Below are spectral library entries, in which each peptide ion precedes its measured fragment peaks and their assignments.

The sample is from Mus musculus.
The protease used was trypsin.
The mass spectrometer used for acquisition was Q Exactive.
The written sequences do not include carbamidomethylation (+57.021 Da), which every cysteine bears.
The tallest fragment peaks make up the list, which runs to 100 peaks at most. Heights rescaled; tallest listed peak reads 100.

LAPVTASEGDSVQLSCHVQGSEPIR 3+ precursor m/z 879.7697
(1510.74, 34%) y13
(1382.69, 48%) y12
(1269.60, 89%) y11
(1227.59, 8%)
(1182.57, 36%) y10
(1178.56, 22%) y22^2
(1129.03, 100%) y21^2
(1120.53, 28%)
(1120.02, 10%) y21-H2O^2
(1078.51, 41%) y20^2
(1070.50, 8%)
(1043.49, 83%) y19^2 isotope
(1042.98, 51%) y19^2
(1034.97, 10%)
(1022.53, 46%) y9
(1000.47, 23%) y18^2 2nd isotope
(999.97, 17%) y18^2 isotope
(999.47, 9%) y18^2
(935.45, 65%) y17^2 isotope
(934.95, 52%) y17^2
(906.94, 9%)
(885.47, 39%) y8
(848.92, 39%) y15^2
(818.73, 39%) y23^3 isotope
(818.39, 18%) y23^3
(812.73, 27%)
(812.38, 8%)
(805.41, 12%) y14^2
(786.41, 67%) y7
(768.40, 10%) y7-H2O
(756.88, 11%)
(747.86, 8%)
(747.37, 25%) y13-NH3^2
(658.35, 46%) y6
(635.30, 8%) y11^2
(514.30, 7%) y4
(456.24, 7%) internal-PVTAS
(389.13, 7%) internal-SEGD
(385.26, 45%) y3
(371.12, 8%)
(369.21, 26%) internal-APVT
(351.20, 24%)
(325.19, 8%)
(315.17, 5%) internal-SVQ
(298.18, 51%) internal-PVT
(282.18, 22%) b3
(280.17, 12%) internal-PVT-H2O
(254.15, 7%)
(217.08, 6%) internal-SE
(202.88, 4%)
(201.12, 4%) internal-VT
(197.13, 52%) internal-PV
(185.13, 5%) b2
(183.15, 5%)
(175.12, 10%) y1
(173.09, 4%) internal-TA
(169.13, 98%) internal-PV-CO
(169.10, 5%) internal-AP
(157.13, 6%) a2
(137.17, 4%)
Probability correct: 0.99